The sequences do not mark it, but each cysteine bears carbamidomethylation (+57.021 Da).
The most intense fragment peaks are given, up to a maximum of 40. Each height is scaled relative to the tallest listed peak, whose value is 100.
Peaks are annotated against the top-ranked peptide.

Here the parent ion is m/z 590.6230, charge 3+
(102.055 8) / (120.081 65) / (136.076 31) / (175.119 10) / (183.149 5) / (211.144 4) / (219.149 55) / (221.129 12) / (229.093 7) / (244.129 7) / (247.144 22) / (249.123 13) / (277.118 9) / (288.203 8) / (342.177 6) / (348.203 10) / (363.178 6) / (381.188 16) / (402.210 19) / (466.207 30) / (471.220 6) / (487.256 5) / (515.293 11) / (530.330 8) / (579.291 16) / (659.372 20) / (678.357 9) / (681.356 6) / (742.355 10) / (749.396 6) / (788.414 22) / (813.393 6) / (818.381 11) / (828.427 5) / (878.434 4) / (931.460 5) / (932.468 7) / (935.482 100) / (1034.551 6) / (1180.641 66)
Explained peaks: 102.055 immonium E, 120.081 immonium F, 136.076 immonium Y, 175.119 y1, 229.093 b2, 342.177 b3, 402.210 y4-CH4SO, 466.207 y4, 471.220 b4, 487.256 EPLF internal, 515.293 y5-CH4SO, 579.291 y5, 678.357 y6-CH4SO, 681.356 b6, 742.355 y6, 749.396 y7-CH4SO, 813.393 y7, 828.427 b7, 878.434 y8-CH4SO
Candidate: NNLEPLFEAYLGSM[+15.9949]R
Estimated probability: 0.99
Mods: oxidation on M14 | Chemical formula: C78H120N20O25S | Monoisotopic mass: 1768.8454 Da | Precursor mass error: +1.0 ppm | Backbone bonds with an ion: 10 of 14 | Stretches of unproven order: P5-L6, G12-M14

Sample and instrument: The sample is from Nicotiana benthamiana. Peptides were produced with trypsin as the protease. Fragment m/z values are singly charged equivalents where a charge could be assigned, and as recorded otherwise.